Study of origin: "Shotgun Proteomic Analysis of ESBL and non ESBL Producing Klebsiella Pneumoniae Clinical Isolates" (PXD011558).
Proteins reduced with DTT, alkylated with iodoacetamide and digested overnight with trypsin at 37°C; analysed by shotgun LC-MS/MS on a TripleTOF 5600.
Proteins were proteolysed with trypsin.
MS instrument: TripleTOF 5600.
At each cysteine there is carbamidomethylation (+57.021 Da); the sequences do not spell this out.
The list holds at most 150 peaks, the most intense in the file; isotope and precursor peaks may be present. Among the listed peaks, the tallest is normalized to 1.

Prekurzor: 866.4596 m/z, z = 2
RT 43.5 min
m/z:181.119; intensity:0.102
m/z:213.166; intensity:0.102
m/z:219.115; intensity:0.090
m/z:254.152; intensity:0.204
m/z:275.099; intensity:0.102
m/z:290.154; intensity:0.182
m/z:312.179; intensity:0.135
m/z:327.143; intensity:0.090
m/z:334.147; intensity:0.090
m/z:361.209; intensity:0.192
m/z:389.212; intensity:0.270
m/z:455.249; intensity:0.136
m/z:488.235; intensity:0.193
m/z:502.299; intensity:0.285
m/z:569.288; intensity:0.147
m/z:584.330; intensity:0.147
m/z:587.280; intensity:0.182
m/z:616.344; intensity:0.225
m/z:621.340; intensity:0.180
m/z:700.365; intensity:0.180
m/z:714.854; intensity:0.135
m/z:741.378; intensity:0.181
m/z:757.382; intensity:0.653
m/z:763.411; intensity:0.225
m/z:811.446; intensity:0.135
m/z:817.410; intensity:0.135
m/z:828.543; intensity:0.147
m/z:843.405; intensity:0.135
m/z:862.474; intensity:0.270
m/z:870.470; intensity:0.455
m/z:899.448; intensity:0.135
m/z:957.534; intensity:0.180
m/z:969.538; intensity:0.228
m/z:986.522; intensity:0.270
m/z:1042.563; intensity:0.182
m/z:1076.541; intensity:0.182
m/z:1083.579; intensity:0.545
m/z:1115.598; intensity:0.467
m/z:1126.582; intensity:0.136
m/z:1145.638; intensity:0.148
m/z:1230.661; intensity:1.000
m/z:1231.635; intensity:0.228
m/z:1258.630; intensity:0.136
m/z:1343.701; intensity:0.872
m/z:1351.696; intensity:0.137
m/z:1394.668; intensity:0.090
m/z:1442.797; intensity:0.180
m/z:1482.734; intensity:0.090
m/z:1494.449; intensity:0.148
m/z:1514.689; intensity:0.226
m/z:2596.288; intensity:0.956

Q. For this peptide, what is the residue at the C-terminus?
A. Arginine (R)

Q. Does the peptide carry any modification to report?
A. No, nothing to report.

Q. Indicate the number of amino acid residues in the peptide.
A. The peptide is 16 residues long.

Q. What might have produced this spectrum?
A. AFAVLFNVLGIEAPDR (confidence 90%)

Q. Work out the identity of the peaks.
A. 219.115 [b2], 290.154 [b3], 389.212 [b4], 502.299 [b5], 587.280 [y5], 700.365 [y6], 757.382 [y7], 763.411 [b7], 862.474 [b8], 870.470 [y8], 957.534 [b9-H2O], 969.538 [y9], 1083.579 [y10], 1145.638 [b11], 1230.661 [y11], 1343.701 [y12], 1442.797 [b14]

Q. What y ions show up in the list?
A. y5, y6, y7, y8, y9, y10, y11 and y12.

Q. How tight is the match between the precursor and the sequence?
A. With a calculated m/z of 866.4751, the error comes to -17.8 ppm.

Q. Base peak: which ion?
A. m/z: 1230.661 | Ion: y11 | Description: the last 11 residues (FNVLGIEAPDR), charge 1+